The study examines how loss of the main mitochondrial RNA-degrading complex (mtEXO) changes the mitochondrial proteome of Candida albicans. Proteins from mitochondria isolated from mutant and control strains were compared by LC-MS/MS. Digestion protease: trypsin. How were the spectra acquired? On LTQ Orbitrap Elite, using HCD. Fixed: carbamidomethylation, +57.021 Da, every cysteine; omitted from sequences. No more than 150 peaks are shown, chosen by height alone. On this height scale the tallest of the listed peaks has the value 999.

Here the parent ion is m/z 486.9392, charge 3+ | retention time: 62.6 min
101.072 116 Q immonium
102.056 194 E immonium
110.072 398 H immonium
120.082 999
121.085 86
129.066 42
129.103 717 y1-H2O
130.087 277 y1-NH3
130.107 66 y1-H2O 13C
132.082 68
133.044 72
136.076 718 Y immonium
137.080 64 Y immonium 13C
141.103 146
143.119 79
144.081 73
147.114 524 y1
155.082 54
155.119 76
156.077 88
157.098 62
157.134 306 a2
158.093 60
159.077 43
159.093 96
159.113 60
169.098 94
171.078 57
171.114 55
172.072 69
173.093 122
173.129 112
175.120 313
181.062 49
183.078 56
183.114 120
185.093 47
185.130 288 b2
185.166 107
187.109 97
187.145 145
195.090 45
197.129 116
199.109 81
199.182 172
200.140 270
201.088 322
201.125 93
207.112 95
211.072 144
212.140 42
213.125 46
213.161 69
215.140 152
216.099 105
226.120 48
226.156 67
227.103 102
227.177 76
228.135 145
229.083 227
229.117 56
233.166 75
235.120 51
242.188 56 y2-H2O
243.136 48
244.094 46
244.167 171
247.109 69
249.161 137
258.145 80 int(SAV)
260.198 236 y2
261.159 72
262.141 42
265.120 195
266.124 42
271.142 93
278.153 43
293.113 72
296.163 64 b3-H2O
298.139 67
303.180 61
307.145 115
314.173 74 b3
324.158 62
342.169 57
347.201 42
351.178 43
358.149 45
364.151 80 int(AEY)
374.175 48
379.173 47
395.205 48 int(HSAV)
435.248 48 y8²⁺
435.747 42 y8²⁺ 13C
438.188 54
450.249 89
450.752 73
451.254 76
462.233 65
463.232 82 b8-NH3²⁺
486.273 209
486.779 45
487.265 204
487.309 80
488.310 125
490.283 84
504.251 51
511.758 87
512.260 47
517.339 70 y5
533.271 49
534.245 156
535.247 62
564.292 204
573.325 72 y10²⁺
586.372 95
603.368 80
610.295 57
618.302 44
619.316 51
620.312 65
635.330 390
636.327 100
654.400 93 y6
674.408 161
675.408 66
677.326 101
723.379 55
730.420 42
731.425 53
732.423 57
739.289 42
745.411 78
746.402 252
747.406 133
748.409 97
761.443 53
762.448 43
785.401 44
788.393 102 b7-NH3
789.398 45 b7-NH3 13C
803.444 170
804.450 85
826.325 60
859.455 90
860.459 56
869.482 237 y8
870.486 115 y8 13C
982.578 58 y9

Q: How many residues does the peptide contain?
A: 13 residues in total.

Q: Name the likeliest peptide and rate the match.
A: IAEYLSQHSAVLK
Assignment confidence: near certain, 99%

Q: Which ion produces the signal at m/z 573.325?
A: The peak at m/z 573.325 comes from y10²⁺, that is, the last 10 residues (YLSQHSAVLK), charge 2+.

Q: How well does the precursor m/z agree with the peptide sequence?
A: Compared with the calculated m/z (486.9366), the error amounts to +5.4 ppm.